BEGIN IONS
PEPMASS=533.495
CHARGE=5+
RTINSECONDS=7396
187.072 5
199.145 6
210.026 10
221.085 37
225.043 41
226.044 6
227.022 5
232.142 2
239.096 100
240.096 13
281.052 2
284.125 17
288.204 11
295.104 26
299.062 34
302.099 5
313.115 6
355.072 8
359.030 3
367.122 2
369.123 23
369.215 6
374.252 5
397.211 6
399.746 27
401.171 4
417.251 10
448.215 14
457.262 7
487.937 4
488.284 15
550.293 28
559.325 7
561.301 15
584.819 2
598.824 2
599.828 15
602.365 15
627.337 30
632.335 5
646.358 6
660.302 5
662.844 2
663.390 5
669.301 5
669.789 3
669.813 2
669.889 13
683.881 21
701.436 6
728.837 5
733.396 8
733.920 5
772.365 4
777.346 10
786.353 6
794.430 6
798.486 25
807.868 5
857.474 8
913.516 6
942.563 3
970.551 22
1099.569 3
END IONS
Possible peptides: {"VVIDHGVHIPEGLVVGEDPVLDAKR": "secure, 99%"}
PTMs: none
Chemical formula: C119H195N33O36
Calculated mass: 2662.4442 Da
Explained intensity: 34%
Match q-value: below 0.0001
Measured neutral mass: 2662.439 Da
Stretches of unproven order: I3-H8, P10-E11, G16-E17, L21-D22, A23-R25
Explained peaks: 199.145 b2, 284.125 int(PEG), 302.099 int(GED), 374.252 y3, 397.211 int(IPEG), 399.746 y7²⁺, 401.171 int(VGED), 457.262 y8²⁺, 550.293 y10²⁺, 598.824 b11²⁺, 599.828 y11²⁺, 602.365 y5, 627.337 b12²⁺, 683.881 b13²⁺, 701.436 y6, 798.486 y7, 857.474 b8, 913.516 y8, 970.551 b9, 1099.569 y10

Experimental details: Digestion enzyme: trypsin. Acquisition was done on Q Exactive.